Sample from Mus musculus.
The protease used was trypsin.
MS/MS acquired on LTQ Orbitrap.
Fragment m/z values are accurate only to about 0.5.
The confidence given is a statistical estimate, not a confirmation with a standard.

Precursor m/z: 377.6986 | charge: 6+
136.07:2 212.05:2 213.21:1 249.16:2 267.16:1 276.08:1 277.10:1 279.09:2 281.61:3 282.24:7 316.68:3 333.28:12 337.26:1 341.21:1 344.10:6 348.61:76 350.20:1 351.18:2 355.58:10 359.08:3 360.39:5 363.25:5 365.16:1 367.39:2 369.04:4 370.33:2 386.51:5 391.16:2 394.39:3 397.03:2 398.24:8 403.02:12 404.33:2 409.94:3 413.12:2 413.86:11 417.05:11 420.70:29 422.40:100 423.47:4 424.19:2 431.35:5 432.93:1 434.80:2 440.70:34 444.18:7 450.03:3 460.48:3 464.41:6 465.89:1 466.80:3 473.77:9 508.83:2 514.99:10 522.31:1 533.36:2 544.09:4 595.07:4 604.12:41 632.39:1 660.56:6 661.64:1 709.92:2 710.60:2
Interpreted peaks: 404.33 is y3 +KEK; 422.40 is y7 2+; 514.99 is y13 3+; 604.12 is b10 2+; 403.02 is b10 3+; 660.56 is b11 2+ +I; 440.70 is b11 3+; 473.77 is b12 3+ +V; 249.16 is a2
Likeliest peptide: YLKEGEPDHHIVPNVEKEK
Reliability: 0.99
Next best: -
Bond coverage: 5 of 18 | Protein match: PDZ domain-containing protein 8 (Pdzd8, B9EJ80) | Residues: 788-806 | Organism: Mus musculus